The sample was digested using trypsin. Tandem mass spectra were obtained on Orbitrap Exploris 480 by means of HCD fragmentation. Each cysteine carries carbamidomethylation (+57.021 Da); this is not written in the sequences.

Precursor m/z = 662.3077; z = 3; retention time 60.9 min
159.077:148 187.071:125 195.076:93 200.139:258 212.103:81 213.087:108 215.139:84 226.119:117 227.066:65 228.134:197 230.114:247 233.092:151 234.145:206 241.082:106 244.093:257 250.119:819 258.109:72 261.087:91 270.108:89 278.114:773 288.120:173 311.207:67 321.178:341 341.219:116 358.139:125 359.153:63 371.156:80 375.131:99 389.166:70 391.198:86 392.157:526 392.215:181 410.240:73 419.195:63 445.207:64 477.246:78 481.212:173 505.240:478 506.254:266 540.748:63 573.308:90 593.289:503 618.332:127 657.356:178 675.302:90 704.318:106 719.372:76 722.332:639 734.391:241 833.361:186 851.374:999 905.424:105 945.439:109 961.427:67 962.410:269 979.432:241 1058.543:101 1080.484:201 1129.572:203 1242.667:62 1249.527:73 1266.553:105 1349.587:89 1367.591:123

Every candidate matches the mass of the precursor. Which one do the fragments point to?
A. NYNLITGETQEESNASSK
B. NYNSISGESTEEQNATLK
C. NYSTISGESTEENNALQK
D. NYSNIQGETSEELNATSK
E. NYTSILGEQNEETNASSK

Select A (NYNLITGETQEESNASSK). Count the b and y ions that match: 16 for A, 2 for B, 1 for C, 2 for D and 6 for E.

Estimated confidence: 99%
What each peak is:
159.077: TG internal
187.071: GE internal
200.139: NL-CO internal
212.103: TQ-H2O internal
215.139: IT internal
228.134: NL internal
230.114: TQ internal
234.145: y2
250.119: a2
258.109: QE internal
261.087: b2-NH3
270.108: TGE-H2O internal
278.114: b2
288.120: TGE internal
321.178: y3
341.219: NLI internal
359.153: ETQ internal
375.131: b3-NH3
389.166: TGET internal
391.198: YNL internal
392.157: b3
392.215: y4
477.246: a4
481.212: y9-H2O++
505.240: b4
506.254: y5
540.748: y10++
593.289: y6
704.318: y7-H2O
719.372: b6
722.332: y7
833.361: y8-H2O
851.374: y8
961.427: y9-H2O
962.410: y9-NH3
979.432: y9
1080.484: y10
1249.527: y12-NH3
1266.553: y12
1349.587: y13-H2O
1367.591: y13